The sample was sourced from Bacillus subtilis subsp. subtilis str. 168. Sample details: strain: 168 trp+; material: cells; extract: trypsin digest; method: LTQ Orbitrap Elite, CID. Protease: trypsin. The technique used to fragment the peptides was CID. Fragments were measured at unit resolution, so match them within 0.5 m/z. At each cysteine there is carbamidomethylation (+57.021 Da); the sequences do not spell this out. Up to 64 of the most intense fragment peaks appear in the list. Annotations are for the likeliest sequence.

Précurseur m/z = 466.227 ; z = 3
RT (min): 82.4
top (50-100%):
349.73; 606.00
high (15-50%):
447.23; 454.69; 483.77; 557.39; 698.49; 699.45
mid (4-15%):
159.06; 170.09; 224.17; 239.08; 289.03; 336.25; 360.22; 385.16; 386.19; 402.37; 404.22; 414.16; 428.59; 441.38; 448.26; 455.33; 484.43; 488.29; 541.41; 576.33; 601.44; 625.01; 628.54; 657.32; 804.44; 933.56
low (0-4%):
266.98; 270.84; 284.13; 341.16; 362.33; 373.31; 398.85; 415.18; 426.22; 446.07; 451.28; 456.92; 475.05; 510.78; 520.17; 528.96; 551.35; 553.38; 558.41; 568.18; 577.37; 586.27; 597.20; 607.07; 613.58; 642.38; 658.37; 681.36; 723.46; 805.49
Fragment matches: 360.22 y3; 447.23 y4; 576.33 y5; 723.46 y6; 362.33 y6++; 426.22 y7++; 483.77 y8++; 557.39 y9++; 606.00 y10++; 284.13 b2; 657.32 b5-NH3; 804.44 b6-NH3; 448.26 y4 isotope; 577.37 y5 isotope; 658.37 b5-NH3 isotope; 805.49 b6-NH3 isotope
Match: WPFDKFESANR
Probability: 99%
Also possible: -
Formula: C65H89N17O18
Bonds covered: 8 of 10
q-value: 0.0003
Taxon: Bacillus subtilis
Precursor neutral mass: 1395.659 Da